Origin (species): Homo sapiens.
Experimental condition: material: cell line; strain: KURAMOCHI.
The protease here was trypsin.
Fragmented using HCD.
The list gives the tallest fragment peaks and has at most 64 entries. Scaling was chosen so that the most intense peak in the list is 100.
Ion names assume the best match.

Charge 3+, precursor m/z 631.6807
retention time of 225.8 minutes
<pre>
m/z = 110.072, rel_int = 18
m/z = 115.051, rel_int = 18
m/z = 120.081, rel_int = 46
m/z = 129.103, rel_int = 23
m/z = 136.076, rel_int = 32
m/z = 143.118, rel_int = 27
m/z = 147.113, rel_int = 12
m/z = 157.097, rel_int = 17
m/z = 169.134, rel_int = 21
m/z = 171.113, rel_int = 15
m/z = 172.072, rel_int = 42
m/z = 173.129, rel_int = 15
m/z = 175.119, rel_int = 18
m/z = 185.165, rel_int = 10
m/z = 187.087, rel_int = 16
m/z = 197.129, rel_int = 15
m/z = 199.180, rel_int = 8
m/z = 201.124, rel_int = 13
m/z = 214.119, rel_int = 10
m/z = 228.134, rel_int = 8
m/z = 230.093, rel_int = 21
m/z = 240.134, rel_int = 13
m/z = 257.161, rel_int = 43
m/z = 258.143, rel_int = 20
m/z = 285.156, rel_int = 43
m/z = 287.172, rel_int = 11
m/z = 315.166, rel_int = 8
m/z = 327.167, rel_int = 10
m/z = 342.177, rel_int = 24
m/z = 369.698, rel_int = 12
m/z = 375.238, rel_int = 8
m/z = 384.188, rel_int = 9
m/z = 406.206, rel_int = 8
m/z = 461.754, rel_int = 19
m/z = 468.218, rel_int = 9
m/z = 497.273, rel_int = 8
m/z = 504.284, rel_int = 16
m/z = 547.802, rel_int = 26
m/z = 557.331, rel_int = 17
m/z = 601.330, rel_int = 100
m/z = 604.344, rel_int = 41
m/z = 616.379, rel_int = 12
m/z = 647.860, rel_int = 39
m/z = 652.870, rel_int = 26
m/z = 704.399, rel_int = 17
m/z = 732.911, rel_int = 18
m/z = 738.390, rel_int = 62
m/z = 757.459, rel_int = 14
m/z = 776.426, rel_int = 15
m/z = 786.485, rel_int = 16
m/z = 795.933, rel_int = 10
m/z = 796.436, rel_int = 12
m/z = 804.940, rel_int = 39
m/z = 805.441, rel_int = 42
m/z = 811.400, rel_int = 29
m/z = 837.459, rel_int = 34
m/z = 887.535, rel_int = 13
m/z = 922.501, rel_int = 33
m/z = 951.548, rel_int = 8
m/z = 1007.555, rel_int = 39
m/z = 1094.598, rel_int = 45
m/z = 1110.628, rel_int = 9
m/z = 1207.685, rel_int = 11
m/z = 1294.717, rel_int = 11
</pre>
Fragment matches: y1 (175.12), y3 (375.24), y4 (504.28), y5 (601.33), y6 (738.39), y6^2 (369.70), y7 (837.46), y9 (1007.56), y10 (1094.60), y10^2 (547.80), y11 (1207.69), y11^2 (604.34), y12 (1294.72), y12^2 (647.86), y13^2 (704.40), y14^2 (732.91), y15^2 (776.43), y16^2 (804.94), b1 (115.05), b2 (172.07), b3 (285.16), b4 (342.18), y16-H2O^2 (795.93), b6-H2O (468.22), a3 (257.16), int(GL-CO) (143.12), int(GL) (171.11), int(LS-CO) (173.13), int(LS) (201.12), int(GLG) (228.13), int(LGS-H2O) (240.13), int(LGS) (258.14), int(GLGS) (315.17), imm(H) (110.07), y16-H2O^2 iso1 (796.44), y16^2 iso1 (805.44)
Best match: [Carbamyl]-AGLGSGLSLSGLVHPELSR - 99%
Mods: carbamylation on the N-terminus | Elemental formula: C81H137N25O27 | Mass error: +4.6 ppm | Bonds covered: 16 of 18 | Source protein: Very long-chain specific acyl-CoA dehydrogenase, mitochondrial (ACADVL, P49748) | Location: 513-531 | Organism: Homo sapiens | Order taken from the database: G11-L12, L17-S18